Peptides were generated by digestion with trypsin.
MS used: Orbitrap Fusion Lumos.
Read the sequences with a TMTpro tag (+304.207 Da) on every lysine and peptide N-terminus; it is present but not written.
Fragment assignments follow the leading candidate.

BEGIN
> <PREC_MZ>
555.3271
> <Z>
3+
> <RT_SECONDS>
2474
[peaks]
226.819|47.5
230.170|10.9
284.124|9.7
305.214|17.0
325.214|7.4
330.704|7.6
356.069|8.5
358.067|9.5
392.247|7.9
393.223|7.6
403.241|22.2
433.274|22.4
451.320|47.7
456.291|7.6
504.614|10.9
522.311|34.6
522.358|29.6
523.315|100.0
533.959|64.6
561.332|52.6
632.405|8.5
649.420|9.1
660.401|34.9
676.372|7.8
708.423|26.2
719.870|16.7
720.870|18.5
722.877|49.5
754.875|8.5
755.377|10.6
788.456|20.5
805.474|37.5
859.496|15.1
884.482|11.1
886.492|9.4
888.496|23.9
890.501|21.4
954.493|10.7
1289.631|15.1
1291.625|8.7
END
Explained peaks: 284.124 [int PGE], 305.214 [intact tag], 403.241 [y_5 2+], 433.274 [b_1], 451.320 [y_1], 522.358 [y_2], 561.332 [b_2], 632.405 [a_3], 660.401 [b_3], 708.423 [y_4], 788.456 [b_4], 805.474 [y_5], 859.496 [b_5]
Plausible peptides:
1) QQVQAPGEAK, probability 99%
Modifications: only the fixed ones | Monoisotopic mass: 1662.9550 Da | Precursor error: +2.7 ppm | Cleavages seen: 8 of 9 | Observed mass: 1662.959 Da | Order taken from the database: G7-E8